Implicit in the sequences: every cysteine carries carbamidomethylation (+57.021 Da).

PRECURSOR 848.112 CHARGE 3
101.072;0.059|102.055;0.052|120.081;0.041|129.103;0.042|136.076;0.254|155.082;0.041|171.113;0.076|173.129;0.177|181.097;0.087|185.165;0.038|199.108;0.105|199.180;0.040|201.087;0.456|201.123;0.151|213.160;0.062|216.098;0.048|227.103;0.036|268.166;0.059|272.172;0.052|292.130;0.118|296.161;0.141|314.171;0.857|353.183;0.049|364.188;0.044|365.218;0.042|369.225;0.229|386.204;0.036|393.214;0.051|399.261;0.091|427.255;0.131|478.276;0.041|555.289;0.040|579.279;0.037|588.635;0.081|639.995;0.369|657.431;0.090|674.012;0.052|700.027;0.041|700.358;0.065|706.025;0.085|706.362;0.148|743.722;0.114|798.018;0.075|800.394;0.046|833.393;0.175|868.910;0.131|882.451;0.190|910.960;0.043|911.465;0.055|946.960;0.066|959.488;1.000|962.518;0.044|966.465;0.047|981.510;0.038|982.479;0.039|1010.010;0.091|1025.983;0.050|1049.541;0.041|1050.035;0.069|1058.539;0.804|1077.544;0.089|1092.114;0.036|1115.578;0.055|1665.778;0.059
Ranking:
1. EALLPTPGPPASTDTLSSSTHLPPR (90%)
Molecular formula: C111H180N30O38
Calculated monoisotopic mass: 2541.3075 Da
Share of listed intensity explained: 66%
From protein: RNA polymerase II elongation factor ELL (ELL, P55199)
Species: Homo sapiens
Residues the ladder does not order: E1-A2, P9-S12, T13-L16, S17-L22, P24-R25
Peak identities:
a1: 102.06
internal PG: 155.08
internal PT-CO: 171.11
internal LS-CO: 173.13
internal PT-H2O: 181.10
internal PT: 199.11
b2: 201.09
internal LS: 201.12
y2: 272.17
b3-H2O: 296.16
b3: 314.17
internal PTPG: 353.18
y3: 369.23
a4: 399.26
b4: 427.26
y13^2: 706.36
y22^3: 743.72
y17^2: 882.45
y18^2: 910.96
y18^2 isotope: 911.47
y19^2: 959.49
y9: 981.51
y20^2: 1010.01
y21-H2O^2: 1049.54
y21-H2O^2 isotope: 1050.04
y21^2: 1058.54

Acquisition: Species sampled: Homo sapiens. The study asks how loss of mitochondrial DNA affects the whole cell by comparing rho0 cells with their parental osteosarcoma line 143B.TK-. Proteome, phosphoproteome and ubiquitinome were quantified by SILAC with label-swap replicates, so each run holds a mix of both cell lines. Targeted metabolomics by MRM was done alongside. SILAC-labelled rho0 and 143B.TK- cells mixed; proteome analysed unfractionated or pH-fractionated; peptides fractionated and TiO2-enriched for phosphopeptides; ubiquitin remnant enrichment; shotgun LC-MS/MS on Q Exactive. Sample conditions: material: cells; strain: 143B.TK- and its rho0 derivative (mixed); method: SILAC labelling, Q Exactive; silac mix: rho0 cells versus parental 143B.TK- cells. Proteolytic enzyme: trypsin. Fragmentation was done with HCD.